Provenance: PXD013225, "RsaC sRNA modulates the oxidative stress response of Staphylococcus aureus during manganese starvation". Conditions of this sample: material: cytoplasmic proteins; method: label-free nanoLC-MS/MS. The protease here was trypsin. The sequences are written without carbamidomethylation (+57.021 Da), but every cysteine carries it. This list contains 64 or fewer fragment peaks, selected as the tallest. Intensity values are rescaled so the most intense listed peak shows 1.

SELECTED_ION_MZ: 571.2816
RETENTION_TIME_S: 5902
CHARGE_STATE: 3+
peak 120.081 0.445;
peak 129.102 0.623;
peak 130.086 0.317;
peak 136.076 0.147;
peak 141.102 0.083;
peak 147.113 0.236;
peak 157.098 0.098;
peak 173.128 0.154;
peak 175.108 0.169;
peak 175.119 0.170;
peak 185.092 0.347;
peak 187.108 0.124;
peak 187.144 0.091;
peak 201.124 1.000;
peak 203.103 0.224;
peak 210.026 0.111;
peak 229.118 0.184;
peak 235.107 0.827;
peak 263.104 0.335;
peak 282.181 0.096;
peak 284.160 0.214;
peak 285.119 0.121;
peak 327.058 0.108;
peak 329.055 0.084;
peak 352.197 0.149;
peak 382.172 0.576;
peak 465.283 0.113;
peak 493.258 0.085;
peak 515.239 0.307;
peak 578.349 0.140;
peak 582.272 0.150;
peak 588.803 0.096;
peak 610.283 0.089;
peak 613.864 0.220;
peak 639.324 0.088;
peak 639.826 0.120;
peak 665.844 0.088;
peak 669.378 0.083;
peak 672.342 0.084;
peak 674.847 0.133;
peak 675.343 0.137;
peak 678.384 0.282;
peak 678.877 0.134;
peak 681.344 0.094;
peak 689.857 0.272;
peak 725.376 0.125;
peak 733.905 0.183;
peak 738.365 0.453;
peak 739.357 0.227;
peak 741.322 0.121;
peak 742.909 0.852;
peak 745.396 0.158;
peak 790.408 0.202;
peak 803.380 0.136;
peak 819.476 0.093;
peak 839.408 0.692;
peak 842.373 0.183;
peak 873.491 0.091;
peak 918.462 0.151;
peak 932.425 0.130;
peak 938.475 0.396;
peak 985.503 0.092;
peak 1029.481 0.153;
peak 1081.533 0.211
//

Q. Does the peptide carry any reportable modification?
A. None to report.

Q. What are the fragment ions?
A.
| m/z | ion |
|---|---|
| 147.113 | y(1) +K |
| 352.197 | y(6)(2+) |
| 790.408 | y(7) +S |
| 918.462 | y(8) +Q |
| 1081.533 | y(9) +Y |
| 689.857 | y(12)(2+) +PSI |
| 725.376 | y(13)(2+) +A |
| 263.104 | b(2) +DF |
| 129.102 | y(1)-18 |
| 130.086 | y(1)-17 |
| 187.108 | y(2)-17 |
| 588.803 | y(10)-18(2+) |
| 681.344 | y(12)-17(2+) |
| 235.107 | a(2) |
| 120.081 | imm F |
| 136.076 | imm Y |

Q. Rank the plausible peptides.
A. DFAPSIYQSDDRLGK
Match confidence: high, 99%
Likely also present: VSLTMIDPHE [z=2] - y(2) 285.119, y(3) 382.172, y(5) 610.283, y(6) 741.322, y(7) 842.373